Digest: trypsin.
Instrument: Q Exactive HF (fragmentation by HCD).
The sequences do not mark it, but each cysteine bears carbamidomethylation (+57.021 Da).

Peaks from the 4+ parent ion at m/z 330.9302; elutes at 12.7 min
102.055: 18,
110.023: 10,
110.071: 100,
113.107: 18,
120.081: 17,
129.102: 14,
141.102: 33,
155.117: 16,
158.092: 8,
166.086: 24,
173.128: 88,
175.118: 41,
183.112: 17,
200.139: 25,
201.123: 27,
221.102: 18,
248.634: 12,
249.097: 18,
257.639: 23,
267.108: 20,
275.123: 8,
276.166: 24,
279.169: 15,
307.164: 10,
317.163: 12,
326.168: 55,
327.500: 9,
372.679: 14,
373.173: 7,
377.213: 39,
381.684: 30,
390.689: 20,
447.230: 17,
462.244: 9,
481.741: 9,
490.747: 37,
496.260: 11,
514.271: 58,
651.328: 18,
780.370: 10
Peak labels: 102.055 immonium E; 110.071 immonium H; 158.092 y1-NH3+; 173.128 internal-LS-CO; 175.118 y1+; 183.112 internal-LS-H2O; 200.139 a2+; 201.123 internal-LS; 248.634 y4-H2O++; 249.097 internal-EH-H2O; 257.639 y4++; 267.108 internal-EH; 275.123 internal-HH; 276.166 y2+; 317.163 y5-H2O++; 326.168 y5++; 327.500 y8+++; 377.213 y3+; 381.684 y6-H2O++; 390.689 y6++; 447.230 y7++; 481.741 y8-H2O++; 490.747 y8++; 496.260 y4-H2O+; 514.271 y4+; 651.328 y5+; 780.370 y6+
Peptide: NLLSLEHHTTR
P(correct): 0.99
Other possibilities: none in contention
Mods: none; Share of listed intensity explained: 79%; Backbone bonds with an ion: 8 of 10; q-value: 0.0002; Observed mass: 1319.692 Da; Residues whose order the peaks leave open: N1-L3